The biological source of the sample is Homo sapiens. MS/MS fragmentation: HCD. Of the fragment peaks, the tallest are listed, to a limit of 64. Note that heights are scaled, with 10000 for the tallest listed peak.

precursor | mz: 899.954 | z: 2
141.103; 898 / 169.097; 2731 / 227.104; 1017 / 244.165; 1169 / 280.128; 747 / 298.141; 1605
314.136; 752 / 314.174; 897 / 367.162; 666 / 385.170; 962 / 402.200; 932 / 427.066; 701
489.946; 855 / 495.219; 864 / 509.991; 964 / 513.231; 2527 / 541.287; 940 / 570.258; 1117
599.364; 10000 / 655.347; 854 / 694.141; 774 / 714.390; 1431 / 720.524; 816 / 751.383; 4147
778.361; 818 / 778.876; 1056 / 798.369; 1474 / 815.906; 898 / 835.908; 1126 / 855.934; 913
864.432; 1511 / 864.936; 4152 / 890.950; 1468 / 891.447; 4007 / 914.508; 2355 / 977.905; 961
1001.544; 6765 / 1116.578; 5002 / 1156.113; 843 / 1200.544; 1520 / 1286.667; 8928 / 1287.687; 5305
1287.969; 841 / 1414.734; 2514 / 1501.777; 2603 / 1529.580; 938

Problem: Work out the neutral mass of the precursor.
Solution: In daltons, 1797.893, from (m/z − 1.00728) × 2.

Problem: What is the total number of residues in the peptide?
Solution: Peptide length = 18 residues.

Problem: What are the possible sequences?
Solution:
* APESQGLDSSLDGAARPK (prob. 99%)

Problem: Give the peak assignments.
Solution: y6 at 599.364; y13 at 1286.667; y10 at 1001.544; y11 at 1116.578; y15²⁺ at 751.383; prec-NH3²⁺ at 891.447; b2 at 169.097; y15 at 1501.777; b5 at 513.231; y14 at 1414.734; y9 at 914.508; b3 at 298.141; b12 at 1200.544; y17²⁺ at 864.432; b8 at 798.369; prec-H2O²⁺ at 890.950; y7 at 714.390; y2 at 244.165; b6 at 570.258; internal PE at 227.104; b4 at 385.170; y17-NH3²⁺ at 855.934; a2 at 141.103; y16²⁺ at 815.906; b5-H2O at 495.219; b16²⁺ at 778.361; internal PES at 314.136; b3-H2O at 280.128; b4-H2O at 367.162

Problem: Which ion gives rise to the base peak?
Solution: The peak at m/z 599.364 is assigned to y6, which represents the last 6 residues (GAARPK), charge 1+.